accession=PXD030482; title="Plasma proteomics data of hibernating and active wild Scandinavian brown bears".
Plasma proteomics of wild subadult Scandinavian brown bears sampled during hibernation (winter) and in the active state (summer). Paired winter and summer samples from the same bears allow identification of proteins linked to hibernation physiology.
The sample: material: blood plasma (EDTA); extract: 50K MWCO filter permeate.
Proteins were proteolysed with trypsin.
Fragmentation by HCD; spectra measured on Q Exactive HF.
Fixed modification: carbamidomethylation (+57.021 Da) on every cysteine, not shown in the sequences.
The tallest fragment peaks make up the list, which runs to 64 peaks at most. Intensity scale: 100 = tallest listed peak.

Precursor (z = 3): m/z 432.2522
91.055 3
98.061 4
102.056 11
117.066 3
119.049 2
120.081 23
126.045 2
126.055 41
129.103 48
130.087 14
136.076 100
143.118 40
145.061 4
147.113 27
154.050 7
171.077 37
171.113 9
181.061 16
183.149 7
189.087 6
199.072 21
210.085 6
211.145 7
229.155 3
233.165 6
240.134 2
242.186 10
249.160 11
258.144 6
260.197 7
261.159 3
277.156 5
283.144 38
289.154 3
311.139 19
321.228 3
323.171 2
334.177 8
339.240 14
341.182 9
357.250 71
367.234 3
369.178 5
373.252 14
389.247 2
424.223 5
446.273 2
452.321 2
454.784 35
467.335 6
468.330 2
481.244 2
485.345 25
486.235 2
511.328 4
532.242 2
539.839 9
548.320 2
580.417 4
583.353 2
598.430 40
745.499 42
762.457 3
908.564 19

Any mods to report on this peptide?
No, there is none to report.

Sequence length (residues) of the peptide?
11 residues.

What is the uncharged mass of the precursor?
The m/z less the proton mass (1.00728), all multiplied by 3, is 1293.735 Da.

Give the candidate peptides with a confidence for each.
ESGLYFLKPLK (confidence 99%)

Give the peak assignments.
136.076 -> Y immonium, 357.250 -> y3, 129.103 -> y1-H2O, 745.499 -> y6, 143.118 -> GL-CO internal, 598.430 -> y5, 283.144 -> YF-CO internal, 454.784 -> y7(2+), 147.113 -> y1, 485.345 -> y4, 120.081 -> F immonium, 199.072 -> b2-H2O, 311.139 -> YF internal, 908.564 -> y7, 373.252 -> y6(2+), 339.240 -> y3-H2O, 130.087 -> y1-NH3, 249.160 -> LY-CO internal, 102.056 -> a1, 242.186 -> y2-H2O, 539.839 -> y9(2+), 171.113 -> GL internal, 334.177 -> GLY internal, 211.145 -> PL internal, 260.197 -> y2, 183.149 -> PL-CO internal, 233.165 -> FL-CO internal, 258.144 -> SGL internal, 467.335 -> y4-H2O, 189.087 -> a2, 369.178 -> b4-H2O, 424.223 -> LYF internal, 277.156 -> LY internal, 511.328 -> y8(2+), 145.061 -> SG internal, 117.066 -> SG-CO internal, 261.159 -> FL internal, 532.242 -> b5-H2O, 481.244 -> GLYF internal, 446.273 -> y7-NH3(2+), 240.134 -> SGL-H2O internal, 452.321 -> LKPL internal, 583.353 -> y10(2+)

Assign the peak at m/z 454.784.
Peak m/z 454.784 -> y7(2+): the last 7 residues (YFLKPLK), charge 2+.

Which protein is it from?
Fibrinogen gamma chain (FGG, A0A452RFM3, Ursus americanus), residues 189 to 199 (not unique: other genes encoding it, 1).